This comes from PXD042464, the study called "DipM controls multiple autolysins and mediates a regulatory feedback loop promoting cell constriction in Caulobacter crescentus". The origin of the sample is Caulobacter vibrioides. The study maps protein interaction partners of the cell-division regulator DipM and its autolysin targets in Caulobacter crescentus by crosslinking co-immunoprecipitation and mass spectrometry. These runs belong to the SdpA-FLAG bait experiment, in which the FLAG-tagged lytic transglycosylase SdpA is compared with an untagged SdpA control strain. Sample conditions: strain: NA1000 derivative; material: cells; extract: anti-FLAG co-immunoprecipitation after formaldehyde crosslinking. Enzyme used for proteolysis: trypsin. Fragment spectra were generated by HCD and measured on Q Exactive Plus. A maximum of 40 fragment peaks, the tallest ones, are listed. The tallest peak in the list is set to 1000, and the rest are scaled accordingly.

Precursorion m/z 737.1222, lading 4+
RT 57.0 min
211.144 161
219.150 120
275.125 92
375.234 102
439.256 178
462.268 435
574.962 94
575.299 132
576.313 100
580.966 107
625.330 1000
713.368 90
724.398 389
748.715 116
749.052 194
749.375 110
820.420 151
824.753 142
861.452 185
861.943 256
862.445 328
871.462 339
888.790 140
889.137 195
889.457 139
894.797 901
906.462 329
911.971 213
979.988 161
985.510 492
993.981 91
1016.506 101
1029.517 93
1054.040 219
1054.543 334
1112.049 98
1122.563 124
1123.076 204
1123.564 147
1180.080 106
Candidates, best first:
  (+43.01)-GYPLLDHHFTPRPGAAETAFVYSISR (0.65)
Peak labels:
mz,ion
211.144,int. PL
275.125,int. HH
375.234,y3
439.256,int. PLLD
462.268,y4
576.313,int. PLLDH
625.330,y5
713.368,int. PLLDHH
724.398,y6
748.715,y20+++
749.052,y20+++ isotope
824.753,y22+++
861.452,y16++
862.445,y23+++
871.462,y7
894.797,y24+++
911.971,y17++
985.510,y18++
993.981,b18-NH3++
1054.040,y19++
1054.543,y19++ isotope
1122.563,y20++
1180.080,y21++